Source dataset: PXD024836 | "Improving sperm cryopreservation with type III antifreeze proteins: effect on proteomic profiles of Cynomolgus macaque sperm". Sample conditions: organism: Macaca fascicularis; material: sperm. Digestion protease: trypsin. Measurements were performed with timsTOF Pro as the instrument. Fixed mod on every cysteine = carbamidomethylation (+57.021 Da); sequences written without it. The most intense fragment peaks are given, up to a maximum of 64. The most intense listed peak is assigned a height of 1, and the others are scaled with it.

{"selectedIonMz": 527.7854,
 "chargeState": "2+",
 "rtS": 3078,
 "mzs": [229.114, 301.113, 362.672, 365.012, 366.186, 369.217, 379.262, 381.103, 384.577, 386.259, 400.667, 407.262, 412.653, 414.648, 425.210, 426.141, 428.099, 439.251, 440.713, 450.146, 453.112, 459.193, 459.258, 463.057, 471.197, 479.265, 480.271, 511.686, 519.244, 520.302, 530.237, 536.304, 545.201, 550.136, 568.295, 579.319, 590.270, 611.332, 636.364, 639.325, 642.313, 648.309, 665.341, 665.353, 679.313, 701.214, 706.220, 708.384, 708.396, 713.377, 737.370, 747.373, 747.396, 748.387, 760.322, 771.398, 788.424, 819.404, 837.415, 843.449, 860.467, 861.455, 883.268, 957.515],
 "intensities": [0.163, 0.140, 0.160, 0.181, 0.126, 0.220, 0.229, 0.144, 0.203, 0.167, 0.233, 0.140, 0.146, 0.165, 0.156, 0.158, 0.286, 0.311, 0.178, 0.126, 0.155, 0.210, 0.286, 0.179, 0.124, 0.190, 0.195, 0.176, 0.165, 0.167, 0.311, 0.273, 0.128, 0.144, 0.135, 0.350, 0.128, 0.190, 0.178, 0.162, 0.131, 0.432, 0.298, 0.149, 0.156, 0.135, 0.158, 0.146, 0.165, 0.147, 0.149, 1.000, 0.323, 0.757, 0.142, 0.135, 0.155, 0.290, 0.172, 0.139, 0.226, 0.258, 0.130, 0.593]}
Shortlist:
1. PPLVEEATAK (0.99)
Mods: none; Molecular formula: C47H79N11O16; Intensity explained: 21%; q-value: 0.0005; Precursor neutral mass: 1053.556 Da; Termini: one end was not made by the enzyme
Peak identities:
407.262 → b4
479.265 → y9++
536.304 → b5
648.309 → y6
665.353 → b6
747.396 → y7
819.404 → b8-H2O
837.415 → b8
843.449 → y8-NH3
860.467 → y8
957.515 → y9